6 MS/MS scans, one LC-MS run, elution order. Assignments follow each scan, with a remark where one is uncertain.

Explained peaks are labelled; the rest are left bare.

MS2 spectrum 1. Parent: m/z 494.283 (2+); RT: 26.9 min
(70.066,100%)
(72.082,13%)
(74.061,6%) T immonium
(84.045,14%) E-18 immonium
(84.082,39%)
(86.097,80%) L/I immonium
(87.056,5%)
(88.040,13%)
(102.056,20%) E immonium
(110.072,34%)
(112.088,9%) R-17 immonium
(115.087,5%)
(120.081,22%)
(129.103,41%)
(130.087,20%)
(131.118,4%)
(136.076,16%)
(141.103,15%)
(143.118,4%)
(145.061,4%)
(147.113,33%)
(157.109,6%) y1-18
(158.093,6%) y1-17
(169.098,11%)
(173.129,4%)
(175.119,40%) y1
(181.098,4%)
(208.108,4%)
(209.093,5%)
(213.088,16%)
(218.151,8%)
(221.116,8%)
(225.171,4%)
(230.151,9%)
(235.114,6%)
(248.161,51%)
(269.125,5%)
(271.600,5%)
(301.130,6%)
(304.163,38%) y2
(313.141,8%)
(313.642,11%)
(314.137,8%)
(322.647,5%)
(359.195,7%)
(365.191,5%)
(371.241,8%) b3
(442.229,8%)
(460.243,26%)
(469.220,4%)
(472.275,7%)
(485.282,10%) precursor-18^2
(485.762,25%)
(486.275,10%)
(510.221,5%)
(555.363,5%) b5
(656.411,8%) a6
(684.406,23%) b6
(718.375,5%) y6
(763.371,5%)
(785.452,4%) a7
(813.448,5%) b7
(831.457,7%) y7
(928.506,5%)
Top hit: RLTIAEER
Probability correct: 99%
Other candidates: -
Neutral mass: 986.551 Da

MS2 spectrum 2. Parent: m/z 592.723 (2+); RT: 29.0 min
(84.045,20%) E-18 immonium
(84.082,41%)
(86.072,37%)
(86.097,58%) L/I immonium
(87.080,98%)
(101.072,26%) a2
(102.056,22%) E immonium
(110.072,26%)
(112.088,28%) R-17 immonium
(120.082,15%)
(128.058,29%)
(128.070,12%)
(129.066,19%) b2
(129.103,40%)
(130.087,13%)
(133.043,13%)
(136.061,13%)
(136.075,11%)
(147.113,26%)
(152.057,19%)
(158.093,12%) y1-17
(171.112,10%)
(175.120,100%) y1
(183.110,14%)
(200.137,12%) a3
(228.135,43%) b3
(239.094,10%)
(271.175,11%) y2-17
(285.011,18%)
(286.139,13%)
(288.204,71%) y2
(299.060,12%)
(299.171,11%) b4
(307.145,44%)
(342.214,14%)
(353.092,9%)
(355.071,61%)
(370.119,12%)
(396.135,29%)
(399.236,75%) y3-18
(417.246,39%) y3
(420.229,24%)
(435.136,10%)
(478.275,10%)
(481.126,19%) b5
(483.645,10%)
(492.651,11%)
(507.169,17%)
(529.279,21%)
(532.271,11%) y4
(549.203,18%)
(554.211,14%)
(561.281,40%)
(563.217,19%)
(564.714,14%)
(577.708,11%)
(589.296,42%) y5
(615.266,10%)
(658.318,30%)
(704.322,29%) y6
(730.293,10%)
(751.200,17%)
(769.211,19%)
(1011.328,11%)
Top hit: GAVAEDGDELR with an iron(III) ion in place of three protons (+52.911 Da) (unlocalised)
Probability correct: 90%
Other candidates: -
Taxon: Homo sapiens
Neutral mass: 1183.431 Da

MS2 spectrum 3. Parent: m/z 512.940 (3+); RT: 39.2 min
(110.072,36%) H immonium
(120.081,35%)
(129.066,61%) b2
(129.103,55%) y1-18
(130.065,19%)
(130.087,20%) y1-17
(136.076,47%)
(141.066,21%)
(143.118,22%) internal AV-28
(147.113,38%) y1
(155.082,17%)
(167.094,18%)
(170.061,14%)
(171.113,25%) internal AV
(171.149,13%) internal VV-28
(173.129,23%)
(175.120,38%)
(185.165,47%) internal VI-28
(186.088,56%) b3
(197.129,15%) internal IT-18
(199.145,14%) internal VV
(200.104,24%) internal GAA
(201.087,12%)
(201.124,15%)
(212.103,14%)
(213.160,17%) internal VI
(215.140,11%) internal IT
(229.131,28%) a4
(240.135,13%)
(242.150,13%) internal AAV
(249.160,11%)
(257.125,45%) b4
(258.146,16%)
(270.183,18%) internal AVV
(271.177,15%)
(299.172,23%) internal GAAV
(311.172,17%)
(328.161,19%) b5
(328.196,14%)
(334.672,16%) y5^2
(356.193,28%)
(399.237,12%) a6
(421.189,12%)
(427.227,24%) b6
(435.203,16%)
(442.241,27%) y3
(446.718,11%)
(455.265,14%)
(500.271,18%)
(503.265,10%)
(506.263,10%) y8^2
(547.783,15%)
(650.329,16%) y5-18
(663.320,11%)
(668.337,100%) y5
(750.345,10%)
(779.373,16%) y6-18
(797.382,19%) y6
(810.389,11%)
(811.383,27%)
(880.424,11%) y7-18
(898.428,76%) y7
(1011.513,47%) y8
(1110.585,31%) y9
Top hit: AGGAAVVITEPEH[+57.0215]TK
Probability correct: 75%
Other candidates: -
Neutral mass: 1535.798 Da

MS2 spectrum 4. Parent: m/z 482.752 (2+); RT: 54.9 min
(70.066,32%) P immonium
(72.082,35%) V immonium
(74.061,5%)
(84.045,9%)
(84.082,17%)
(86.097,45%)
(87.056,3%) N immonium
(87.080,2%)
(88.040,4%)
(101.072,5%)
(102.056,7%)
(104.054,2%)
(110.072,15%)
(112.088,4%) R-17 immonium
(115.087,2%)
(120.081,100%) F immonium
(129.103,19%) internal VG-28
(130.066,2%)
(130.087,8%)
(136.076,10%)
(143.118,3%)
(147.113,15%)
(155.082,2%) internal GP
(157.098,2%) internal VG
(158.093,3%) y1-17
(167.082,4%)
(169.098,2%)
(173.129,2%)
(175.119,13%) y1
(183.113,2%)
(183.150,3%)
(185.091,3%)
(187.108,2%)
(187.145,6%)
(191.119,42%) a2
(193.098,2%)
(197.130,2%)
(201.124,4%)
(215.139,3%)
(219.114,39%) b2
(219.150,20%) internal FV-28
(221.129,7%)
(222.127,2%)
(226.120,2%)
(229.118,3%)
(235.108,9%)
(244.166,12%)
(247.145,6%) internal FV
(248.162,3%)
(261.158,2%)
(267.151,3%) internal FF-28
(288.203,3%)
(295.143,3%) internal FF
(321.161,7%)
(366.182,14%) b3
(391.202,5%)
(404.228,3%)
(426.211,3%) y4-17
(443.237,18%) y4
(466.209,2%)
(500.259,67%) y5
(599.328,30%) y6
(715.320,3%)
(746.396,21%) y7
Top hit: AFFVGPGNR
Probability correct: 99%
Other candidates: -
Taxon: Homo sapiens
Neutral mass: 963.489 Da

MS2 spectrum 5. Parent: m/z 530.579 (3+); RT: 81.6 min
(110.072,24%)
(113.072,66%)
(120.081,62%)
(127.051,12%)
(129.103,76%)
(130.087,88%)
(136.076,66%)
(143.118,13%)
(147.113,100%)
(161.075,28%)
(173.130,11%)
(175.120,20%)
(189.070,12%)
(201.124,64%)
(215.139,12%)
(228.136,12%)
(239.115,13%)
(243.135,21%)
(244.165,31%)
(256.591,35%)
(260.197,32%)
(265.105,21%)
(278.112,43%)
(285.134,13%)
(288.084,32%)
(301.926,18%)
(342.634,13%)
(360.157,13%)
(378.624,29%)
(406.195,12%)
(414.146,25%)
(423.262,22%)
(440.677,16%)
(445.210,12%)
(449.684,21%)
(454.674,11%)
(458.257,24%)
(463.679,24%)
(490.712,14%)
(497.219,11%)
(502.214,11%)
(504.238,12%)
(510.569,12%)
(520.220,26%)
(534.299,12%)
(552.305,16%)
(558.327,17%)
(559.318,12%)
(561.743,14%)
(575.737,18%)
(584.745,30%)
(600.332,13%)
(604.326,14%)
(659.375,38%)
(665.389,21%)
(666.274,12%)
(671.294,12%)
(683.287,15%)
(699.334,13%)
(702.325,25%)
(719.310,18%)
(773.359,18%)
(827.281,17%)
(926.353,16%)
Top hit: no confident match
Neutral mass: 1588.715 Da

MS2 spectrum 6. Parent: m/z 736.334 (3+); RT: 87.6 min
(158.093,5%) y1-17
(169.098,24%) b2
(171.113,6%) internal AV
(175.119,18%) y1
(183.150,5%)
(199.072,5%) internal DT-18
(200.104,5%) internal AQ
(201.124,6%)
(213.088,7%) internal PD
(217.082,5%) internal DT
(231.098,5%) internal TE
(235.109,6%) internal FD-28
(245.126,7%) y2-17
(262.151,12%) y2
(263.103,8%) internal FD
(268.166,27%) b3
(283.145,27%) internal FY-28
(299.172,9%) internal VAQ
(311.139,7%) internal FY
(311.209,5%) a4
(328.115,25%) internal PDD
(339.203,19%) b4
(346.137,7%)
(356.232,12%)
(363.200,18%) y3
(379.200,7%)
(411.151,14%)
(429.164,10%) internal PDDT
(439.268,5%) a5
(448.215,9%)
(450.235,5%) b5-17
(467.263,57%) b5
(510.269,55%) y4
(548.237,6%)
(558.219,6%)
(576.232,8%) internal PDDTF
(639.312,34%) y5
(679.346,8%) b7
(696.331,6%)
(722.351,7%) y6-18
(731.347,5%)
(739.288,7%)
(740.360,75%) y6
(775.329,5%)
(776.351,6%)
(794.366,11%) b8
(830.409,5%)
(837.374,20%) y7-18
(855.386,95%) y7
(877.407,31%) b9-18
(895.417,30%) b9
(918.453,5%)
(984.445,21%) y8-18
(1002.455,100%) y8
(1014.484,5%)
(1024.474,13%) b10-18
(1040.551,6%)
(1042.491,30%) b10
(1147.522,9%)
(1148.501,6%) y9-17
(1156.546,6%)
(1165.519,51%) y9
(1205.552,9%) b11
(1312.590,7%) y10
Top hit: PAVAQPDDTFYFDTEFTSR
Probability correct: 99%
Other candidates: -
Taxon: Homo sapiens
Neutral mass: 2205.980 Da

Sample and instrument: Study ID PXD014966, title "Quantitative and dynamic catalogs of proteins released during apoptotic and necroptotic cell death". The material is from Homo sapiens. Urea denaturation and sonication, DTT reduction, iodoacetamide alkylation, LysC/trypsin overnight digestion, C18 StageTip cleanup; label-free LC-MS/MS on Orbitrap instruments. Recorded for this sample: time: 7 h; method: label-free. Protease used: trypsin. Spectra were acquired by HCD fragmentation.